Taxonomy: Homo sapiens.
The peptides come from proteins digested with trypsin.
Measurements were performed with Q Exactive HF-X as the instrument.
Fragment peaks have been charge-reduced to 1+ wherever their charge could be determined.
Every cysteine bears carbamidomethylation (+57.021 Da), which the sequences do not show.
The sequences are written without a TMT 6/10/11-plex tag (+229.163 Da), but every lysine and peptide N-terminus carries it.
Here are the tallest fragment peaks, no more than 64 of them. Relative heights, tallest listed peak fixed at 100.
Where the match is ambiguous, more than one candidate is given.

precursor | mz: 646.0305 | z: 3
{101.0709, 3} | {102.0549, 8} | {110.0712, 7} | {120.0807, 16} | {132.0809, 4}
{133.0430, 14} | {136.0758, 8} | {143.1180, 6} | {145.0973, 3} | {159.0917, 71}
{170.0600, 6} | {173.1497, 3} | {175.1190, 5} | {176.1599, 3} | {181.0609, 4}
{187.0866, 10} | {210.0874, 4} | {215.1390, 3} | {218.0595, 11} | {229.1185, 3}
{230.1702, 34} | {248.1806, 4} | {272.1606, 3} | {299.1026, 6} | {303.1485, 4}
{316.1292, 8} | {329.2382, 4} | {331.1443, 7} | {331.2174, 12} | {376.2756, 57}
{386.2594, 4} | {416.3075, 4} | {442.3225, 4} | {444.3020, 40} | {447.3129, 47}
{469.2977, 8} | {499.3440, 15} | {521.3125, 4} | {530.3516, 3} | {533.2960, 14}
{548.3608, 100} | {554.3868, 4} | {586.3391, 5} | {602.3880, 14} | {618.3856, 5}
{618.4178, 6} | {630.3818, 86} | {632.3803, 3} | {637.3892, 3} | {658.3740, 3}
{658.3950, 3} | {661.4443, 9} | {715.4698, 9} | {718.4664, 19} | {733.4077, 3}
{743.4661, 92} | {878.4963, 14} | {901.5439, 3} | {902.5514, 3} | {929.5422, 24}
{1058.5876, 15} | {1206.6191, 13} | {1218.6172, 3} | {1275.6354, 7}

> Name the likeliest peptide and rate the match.
1. TLWIWECGITAK (0.99)

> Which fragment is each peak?
376.2756 is y1+, 447.3129 is y2+, 548.3608 is y3+, 661.4443 is y4+, 718.4664 is y5+, 878.4963 is y6+, 331.2174 is b1+, 444.3020 is b2+, 630.3818 is b3+, 743.4661 is b4+, 929.5422 is b5+, 1058.5876 is b6+, 1218.6172 is b7+, 1275.6354 is b8+, 530.3516 is y3-H2O+, 416.3075 is a2+, 602.3880 is a3+, 715.4698 is a4+, 901.5439 is a5+, 215.1390 is internal IT, 218.0595 is internal CG, 272.1606 is internal GIT, 316.1292 is internal WE, 331.1443 is internal CGI, 102.0549 is imm. E, 133.0430 is imm. C(cam), 159.0917 is imm. W, 230.1702 is intact tag

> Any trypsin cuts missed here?
No missed cleavages.

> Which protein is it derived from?
Ribonuclease inhibitor (RNH1, P13489), residues 260 to 271.

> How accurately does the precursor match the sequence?
Calc. m/z 646.0304, error +0.1 ppm.